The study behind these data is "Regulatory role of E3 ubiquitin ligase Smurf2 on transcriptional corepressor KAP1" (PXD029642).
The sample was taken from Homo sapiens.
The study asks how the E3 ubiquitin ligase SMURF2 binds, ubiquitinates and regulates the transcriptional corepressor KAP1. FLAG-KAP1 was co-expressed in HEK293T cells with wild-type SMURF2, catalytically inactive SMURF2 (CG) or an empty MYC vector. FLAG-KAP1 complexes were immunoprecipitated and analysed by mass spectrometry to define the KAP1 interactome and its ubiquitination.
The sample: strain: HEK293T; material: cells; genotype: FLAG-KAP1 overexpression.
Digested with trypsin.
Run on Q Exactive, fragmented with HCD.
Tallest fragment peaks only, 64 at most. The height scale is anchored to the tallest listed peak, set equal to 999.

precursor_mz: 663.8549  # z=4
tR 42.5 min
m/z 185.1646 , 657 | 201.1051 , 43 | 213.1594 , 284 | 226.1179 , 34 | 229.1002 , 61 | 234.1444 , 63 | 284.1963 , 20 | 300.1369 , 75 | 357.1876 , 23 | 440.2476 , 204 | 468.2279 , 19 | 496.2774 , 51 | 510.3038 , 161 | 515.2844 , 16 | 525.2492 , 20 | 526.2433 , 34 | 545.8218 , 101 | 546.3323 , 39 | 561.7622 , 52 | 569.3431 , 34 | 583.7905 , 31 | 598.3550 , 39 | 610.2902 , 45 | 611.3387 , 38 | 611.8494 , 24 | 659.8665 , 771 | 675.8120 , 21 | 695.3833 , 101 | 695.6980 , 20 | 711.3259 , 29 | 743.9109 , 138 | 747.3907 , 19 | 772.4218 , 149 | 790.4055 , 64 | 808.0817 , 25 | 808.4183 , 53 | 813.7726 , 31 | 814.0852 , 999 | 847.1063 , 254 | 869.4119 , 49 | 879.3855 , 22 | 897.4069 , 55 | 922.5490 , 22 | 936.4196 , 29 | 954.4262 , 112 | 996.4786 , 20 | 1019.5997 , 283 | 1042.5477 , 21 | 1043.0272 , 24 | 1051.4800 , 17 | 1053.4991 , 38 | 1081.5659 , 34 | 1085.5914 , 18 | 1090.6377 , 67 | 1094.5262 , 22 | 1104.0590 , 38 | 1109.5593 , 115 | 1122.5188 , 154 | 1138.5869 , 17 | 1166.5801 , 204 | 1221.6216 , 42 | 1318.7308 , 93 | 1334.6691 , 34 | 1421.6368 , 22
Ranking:
1) IVAERPGTN[Ammonia-loss]STGPAPMAPPRAPGPLSK [0.65]
2) other [0.35]
Peak assignments: 185.1646 a2+, 201.1051 internal-PM-CO, 213.1594 b2+, 226.1179 internal-GPA, 229.1002 internal-PM, 234.1444 y2+, 284.1963 b3+, 300.1369 internal-APM, 357.1876 internal-AER, 440.2476 y13+++, 468.2279 internal-PAPMA, 496.2774 y15+++, 510.3038 y10++, 515.2844 y16+++, 545.8218 y11++, 569.3431 b5+, 583.7905 b12++, 598.3550 y6+, 611.3387 y12++, 659.8665 y13++, 695.3833 y14++, 743.9109 y15++, 747.3907 y23+++, 772.4218 y16++, 790.4055 y24+++, 814.0852 y25+++, 847.1063 y26+++, 922.5490 y9+, 1019.5997 y10+, 1081.5659 a11+, 1090.6377 y11+, 1109.5593 b11+, 1138.5869 a12+, 1166.5801 b12+, 1318.7308 y13+, 1334.6691 b14+